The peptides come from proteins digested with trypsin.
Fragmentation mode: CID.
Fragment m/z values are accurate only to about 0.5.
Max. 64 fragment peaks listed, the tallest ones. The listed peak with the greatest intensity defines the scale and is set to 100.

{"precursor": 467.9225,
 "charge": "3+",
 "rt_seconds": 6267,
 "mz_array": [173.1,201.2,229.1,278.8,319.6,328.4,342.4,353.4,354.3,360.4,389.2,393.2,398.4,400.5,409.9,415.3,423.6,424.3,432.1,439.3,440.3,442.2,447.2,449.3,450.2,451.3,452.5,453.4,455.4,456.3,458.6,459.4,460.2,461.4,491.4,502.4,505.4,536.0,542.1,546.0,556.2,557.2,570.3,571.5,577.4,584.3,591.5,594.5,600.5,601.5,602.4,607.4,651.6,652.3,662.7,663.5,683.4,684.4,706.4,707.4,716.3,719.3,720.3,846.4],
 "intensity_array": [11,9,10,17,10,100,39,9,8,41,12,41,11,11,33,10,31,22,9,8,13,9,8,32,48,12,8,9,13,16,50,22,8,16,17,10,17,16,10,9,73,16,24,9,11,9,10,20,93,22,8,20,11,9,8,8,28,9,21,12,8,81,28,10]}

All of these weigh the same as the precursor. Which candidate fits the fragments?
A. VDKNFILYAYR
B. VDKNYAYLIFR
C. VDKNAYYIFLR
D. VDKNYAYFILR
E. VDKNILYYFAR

VDKNILYYFAR, candidate E. Per candidate, the matched b and y ions number 4 for A, 3 for B, 3 for C, 4 for D and 14 for E.

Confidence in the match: 99%
Ion assignments: 393.2 y3 +FAR, 556.2 y4 +Y, 278.8 y4 2+, 719.3 y5 +Y, 360.4 y5 2+, 594.5 y9 2+, 652.3 y10 2+ +D, 570.3 b5, 683.4 b6 +L, 342.4 b6 2+, 846.4 b7 +Y, 423.6 b7 2+, 505.4 b8 2+ +Y, 229.1 y2-NH3 or b4 2+, 557.2 y4 M+1, 571.5 b5 M+1, 684.4 b6 M+1, 720.3 y5 M+1